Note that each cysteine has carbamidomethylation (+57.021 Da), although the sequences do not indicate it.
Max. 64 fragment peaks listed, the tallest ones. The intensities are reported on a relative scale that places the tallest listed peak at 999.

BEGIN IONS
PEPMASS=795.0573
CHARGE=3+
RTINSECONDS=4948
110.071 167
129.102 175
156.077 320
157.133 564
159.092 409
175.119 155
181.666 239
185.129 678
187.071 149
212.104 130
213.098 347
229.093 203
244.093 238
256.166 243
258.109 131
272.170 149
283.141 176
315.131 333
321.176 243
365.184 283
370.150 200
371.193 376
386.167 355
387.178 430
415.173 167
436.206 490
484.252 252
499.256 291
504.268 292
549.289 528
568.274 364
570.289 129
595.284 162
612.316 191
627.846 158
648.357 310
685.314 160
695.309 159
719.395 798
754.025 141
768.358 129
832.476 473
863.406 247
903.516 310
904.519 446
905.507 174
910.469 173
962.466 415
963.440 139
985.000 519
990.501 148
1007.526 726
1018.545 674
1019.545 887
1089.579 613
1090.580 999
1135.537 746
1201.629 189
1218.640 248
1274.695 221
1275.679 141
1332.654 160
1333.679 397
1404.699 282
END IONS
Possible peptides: {"GGNWPSQTGHSPAVPNALQASLGH": "probable"}
Chemical formula: C103H155N33O33; Calculated mass: 2382.1465 Da; Share of listed intensity explained: 27%; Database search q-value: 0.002; Organism: Mycobacterium tuberculosis; Precursor neutral mass: 2382.150 Da; Peptide ends: one end was not made by the enzyme
Identified fragments:
156.077: y1
213.098: y2
484.252: y5
612.316: y6
910.469: y9
1007.526: y10
504.268: y10^2
1274.695: y13
985.000: y20^2
229.093: b3
415.173: b4
595.284: y6-17
990.501: y10-17
1089.579: y11-17
387.178: a4
283.141: int. PNA
110.071: immonium H
159.092: immonium W

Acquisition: The biological material was derived from Mycobacterium tuberculosis H37Rv. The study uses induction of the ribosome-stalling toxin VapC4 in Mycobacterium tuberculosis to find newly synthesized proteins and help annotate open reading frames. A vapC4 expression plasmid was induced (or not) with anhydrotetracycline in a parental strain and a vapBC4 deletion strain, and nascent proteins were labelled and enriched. Proteolytic enzyme: trypsin. Which instrument? Orbitrap Eclipse.